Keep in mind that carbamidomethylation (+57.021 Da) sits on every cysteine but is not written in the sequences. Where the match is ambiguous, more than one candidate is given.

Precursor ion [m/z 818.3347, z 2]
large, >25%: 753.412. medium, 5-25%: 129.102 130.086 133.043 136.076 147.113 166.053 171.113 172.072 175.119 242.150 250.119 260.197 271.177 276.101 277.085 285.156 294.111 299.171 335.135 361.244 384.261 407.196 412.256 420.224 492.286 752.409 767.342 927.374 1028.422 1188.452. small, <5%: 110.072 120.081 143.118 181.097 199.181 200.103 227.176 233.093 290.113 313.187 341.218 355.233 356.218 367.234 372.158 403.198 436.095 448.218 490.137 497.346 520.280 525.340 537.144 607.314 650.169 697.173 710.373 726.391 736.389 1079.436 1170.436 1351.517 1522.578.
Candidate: IGNYCTCCDMTLK (confidence 99%)
PTMs: only the fixed ones | Precursor error: -0.8 ppm | Intensity explained: 38% | Cleavages seen: 12 of 12 | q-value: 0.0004 | Source protein: SFRICE_014130 (LOC118280960, A0A2H1WE80) | Location: 466-478 | Protein's organism: Spodoptera frugiperda | Neutral mass: 1634.655 Da
Assignments: y1 147.113, y2 260.197, y3 361.244, y4 492.286, y5 607.314, y6 767.342, y7 927.374, y8 1028.422, y9 1188.452, y10 1351.517, y12 1522.578, b2 171.113, b3 285.156, b4 448.218, y1-H2O 129.102, y1-NH3 130.086, y9-H2O 1170.436, a2 143.118, a4 420.224, int GNY 335.135, int CCD 436.095, int TCCD 537.144, imm(C(cam)) 133.043, imm(Y) 136.076

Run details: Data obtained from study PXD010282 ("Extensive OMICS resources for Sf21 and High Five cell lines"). Organisms in this study: Spodoptera frugiperda and Trichoplusia ni. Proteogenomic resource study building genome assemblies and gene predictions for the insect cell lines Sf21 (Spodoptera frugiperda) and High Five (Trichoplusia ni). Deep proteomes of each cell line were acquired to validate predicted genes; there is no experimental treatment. Sample conditions: strain: Sf21; material: cells; extract: tryptic peptides, high pH reversed-phase prefractionated; method: MaxQuant Andromeda peak list, HCD FTMS. Protein digestion was performed with trypsin. Fragments with a clear isotope pattern were recalculated as singly charged ions.